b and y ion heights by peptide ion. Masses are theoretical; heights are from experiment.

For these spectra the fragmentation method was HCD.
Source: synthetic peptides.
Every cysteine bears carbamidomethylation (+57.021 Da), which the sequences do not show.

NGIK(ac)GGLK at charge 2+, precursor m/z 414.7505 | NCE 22
147.11 13 y1
172.07 25 b2
260.20 6 y2
272.68 7 y5 2+
285.16 29 b3
317.22 4 y3
329.22 8 y6 2+
357.73 20 y7 2+
374.24 38 y4
455.26 5 b4
544.35 100 y5
569.30 2 b6
657.43 22 y6
714.45 20 y7

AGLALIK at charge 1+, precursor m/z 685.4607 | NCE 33
147.11 13 y1
242.15 45 b3
260.20 29 y2
313.19 100 b4
373.28 22 y3
426.27 92 b5
444.32 15 y4
539.36 11 b6
557.40 4 y5
614.42 2 y6

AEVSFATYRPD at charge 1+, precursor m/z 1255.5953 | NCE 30
201.09 13 b2
231.10 22 y2
300.16 11 b3
387.19 24 b4
534.26 9 b5
550.26 20 y4
605.29 14 b6
651.31 13 y5
706.34 19 b7
722.35 16 y6
869.42 20 y7
1025.51 100 b9
1055.52 93 y9
1122.56 26 b10

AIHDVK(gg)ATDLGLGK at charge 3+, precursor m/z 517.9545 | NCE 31
147.11 15 y1
185.13 14 b2
204.13 48 y2
244.17 2 y5 2+
317.22 16 y3
322.19 29 b3
352.20 10 y7 2+
374.24 55 y4
387.72 2 y8 2+
389.71 24 b6 2+
425.23 15 b7 2+
437.21 49 b4
475.76 8 b8 2+
487.32 65 y5
508.79 16 y9 2+
533.27 7 b9 2+
536.28 63 b5
558.32 5 y10 2+
589.81 4 b10 2+
602.35 68 y6
674.86 2 b12 2+
684.37 47 y12 2+
703.40 100 y7
740.91 3 y13 2+
774.44 78 y8
778.42 10 b6
849.46 8 b7
1016.57 3 y9
1115.64 2 y10

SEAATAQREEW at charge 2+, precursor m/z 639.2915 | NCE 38
205.10 11 y1
217.08 100 b2
288.12 49 b3
359.16 4 b4
460.20 1 b5
619.28 8 y4
747.34 12 y5
815.40 2 b8
818.38 25 y6
919.43 33 y7
944.44 2 b9
990.46 21 y8
1061.50 23 y9
1073.49 3 b10

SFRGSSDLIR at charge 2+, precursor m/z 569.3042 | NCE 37
175.12 60 y1
235.11 10 b2
288.20 4 y2
369.16 4 b7 2+
391.21 9 b3
401.29 58 y3
425.71 2 b8 2+
452.25 4 y8 2+
516.31 2 y4
525.79 2 y9 2+
535.26 1 b5
603.35 6 y5
622.29 2 b6
690.38 8 y6
737.32 100 b7
747.40 51 y7
850.41 40 b8
963.49 9 b9

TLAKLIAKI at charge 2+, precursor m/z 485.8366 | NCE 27
132.10 16 y1
215.14 69 b2
260.20 26 y2
286.18 13 b3
331.23 16 y3
343.25 3 y6 2+
378.77 32 y7 2+
414.27 6 b4
435.31 18 y8 2+
444.32 13 y4
527.36 19 b5
557.40 24 y5
640.44 28 b6
685.50 23 y6
711.48 50 b7
756.53 100 y7
839.57 10 b8
869.62 3 y8

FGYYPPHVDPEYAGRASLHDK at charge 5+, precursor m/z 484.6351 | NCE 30
147.11 15 y1
200.10 1 y3 2+
205.10 16 b2
262.14 22 y2
368.16 17 b3
399.20 8 y3
442.24 13 y8 2+
448.56 13 y12 3+
477.76 38 y9 2+
531.22 2 b4
538.75 7 b9 2+
559.29 58 y10 2+
565.61 33 y15 3+
597.96 29 y16 3+
623.81 10 y11 2+
630.31 100 y17 3+
670.35 15 y6
672.34 51 y12 2+
684.67 12 y18 3+
729.85 12 y13 2+
779.39 12 y14 2+
847.92 10 y15 2+
896.44 26 y16 2+
954.51 2 y9
1076.48 2 b9
1343.67 2 y12

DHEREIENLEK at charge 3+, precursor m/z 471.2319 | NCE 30
147.11 41 y1
253.09 30 b2
269.62 2 b4 2+
276.16 8 y2
334.14 12 b5 2+
382.14 2 b3
389.24 2 y3
390.69 11 b6 2+
455.21 34 b7 2+
512.23 100 b8 2+
515.78 9 y8 2+
568.77 13 b9 2+
580.30 45 y9 2+
632.33 8 y5
648.83 2 y10 2+
667.28 5 b5
780.36 5 b6
909.41 13 b7
1023.45 32 b8
1136.53 2 b9

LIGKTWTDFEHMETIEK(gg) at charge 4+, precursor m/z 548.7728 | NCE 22
227.18 17 b2
261.16 15 y1
390.20 5 y2
503.28 1 y3
563.94 2 b14 3+
604.33 2 y4
636.96 18 y14 3+
639.30 3 y9 2+
644.65 6 b16 3+
655.97 100 y15 3+
693.67 35 y16 3+
696.81 3 y10 2+
845.40 11 b14 2+
890.90 3 y13 2+
901.94 6 b15 2+

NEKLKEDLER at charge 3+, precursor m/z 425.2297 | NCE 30
175.12 38 y1
209.13 7 y3 2+
243.14 4 b4 2+
266.64 1 y4 2+
304.16 49 y2
372.19 5 b3
395.21 45 y6 2+
417.25 78 y3
451.75 40 y7 2+
485.27 4 b4
515.80 7 y8 2+
532.27 79 y4
580.32 31 y9 2+
661.32 100 y5
789.41 30 y6
902.49 22 y7

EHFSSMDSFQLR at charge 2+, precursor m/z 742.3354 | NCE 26
175.12 8 y1
267.11 91 b2
288.20 5 y2
414.18 43 b3
416.26 6 y3
501.21 9 b4
563.33 6 y4
588.24 3 b5
609.28 2 y10 2+
650.36 22 y5
677.81 32 y11 2+
719.28 2 b6
765.39 19 y6
834.31 5 b7
896.43 19 y7
921.34 2 b8
983.46 32 y8
1068.41 2 b9
1070.49 76 y9
1196.47 2 b10
1217.56 100 y10
1309.55 2 b11

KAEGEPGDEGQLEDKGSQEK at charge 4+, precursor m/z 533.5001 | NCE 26
147.11 2 y1
200.14 3 b2
276.16 1 y2
306.65 3 b6 2+
329.18 8 b3
335.16 2 b7 2+
338.68 1 y6 2+
386.20 7 b4
392.68 2 b8 2+
396.20 4 y7 2+
457.20 2 b9 2+
460.72 6 y8 2+
488.23 2 y13 3+
515.25 74 b5
517.26 18 y9 2+
539.58 100 y15 3+
548.27 4 y5
581.29 5 y10 2+
609.80 60 y11 2+
669.32 9 b7
674.32 37 y12 2+
676.36 3 y6
731.84 31 y13 2+
760.35 28 y14 2+
784.35 11 b8
791.39 3 y7
808.87 13 y15 2+
920.43 3 y8
1033.52 2 y9

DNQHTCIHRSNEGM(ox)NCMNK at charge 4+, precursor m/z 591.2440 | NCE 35
147.11 64 y1
230.08 48 b2
261.16 79 y2
276.62 9 y4 2+
333.64 10 y5 2+
358.14 12 b3
392.20 44 y3
455.20 7 b11 3+
495.19 19 b4
498.22 17 b12 3+
517.22 90 b13 3+
552.23 54 y4
566.24 29 b14 3+
589.58 15 y14 3+
596.24 28 b5
604.25 39 b15 3+
623.26 15 y15 3+
625.28 7 b10 2+
657.59 18 b16 3+
666.27 100 y5
668.95 48 y16 3+
678.78 10 y11 2+
739.29 17 b18 3+
746.82 31 b12 2+
747.31 61 y12 2+
756.27 15 b6
775.33 90 b13 2+
803.85 14 y13 2+
848.85 18 b14 2+
905.87 18 b15 2+
934.39 8 y15 2+